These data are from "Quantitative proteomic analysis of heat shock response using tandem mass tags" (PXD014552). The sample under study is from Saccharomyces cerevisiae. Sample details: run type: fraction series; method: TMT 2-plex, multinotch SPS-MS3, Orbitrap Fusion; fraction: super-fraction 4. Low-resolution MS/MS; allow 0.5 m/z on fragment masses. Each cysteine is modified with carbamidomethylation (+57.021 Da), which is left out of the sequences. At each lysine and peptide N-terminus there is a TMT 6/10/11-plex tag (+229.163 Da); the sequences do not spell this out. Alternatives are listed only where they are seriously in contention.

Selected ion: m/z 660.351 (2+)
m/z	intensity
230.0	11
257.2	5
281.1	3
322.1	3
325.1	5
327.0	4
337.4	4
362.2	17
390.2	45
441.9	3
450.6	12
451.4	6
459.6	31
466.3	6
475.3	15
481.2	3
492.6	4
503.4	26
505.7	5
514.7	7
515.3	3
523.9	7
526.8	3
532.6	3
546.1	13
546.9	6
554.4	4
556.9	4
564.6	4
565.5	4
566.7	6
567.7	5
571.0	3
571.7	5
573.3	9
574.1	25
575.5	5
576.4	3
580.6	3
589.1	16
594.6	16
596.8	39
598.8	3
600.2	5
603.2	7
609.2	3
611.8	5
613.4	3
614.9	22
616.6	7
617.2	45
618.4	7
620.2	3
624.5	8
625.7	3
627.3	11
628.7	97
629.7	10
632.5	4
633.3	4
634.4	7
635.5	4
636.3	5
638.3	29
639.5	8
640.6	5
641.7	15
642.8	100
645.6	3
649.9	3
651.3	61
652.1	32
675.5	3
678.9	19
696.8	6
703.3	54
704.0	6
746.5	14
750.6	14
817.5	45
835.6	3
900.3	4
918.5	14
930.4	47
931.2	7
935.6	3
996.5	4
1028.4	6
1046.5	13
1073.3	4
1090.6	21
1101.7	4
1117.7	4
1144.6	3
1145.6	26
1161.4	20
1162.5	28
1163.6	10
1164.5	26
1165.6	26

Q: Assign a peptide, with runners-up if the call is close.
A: CIAENTQVR, 99%

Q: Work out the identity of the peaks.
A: 651.3 (precursor-H2O²⁺) | 703.3 (b4) | 930.4 (y8) | 617.2 (y5) | 817.5 (y7) | 390.2 (b1) | 1145.6 (b8) | 503.4 (y4 or b2) | 362.2 (a1) | 475.3 (a2) | 746.5 (y6) | 918.5 (b6) | 1046.5 (b7) | 931.2 (y8 iso1) | 257.2 (y2-NH3)

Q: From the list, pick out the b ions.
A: b1, b4, b6, b7 and b8.

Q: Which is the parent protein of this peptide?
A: Ran GTPase-activating protein 1 (RNA1, P11745), residues 65 to 73.

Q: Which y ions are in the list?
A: y5, y6, y7 and y8.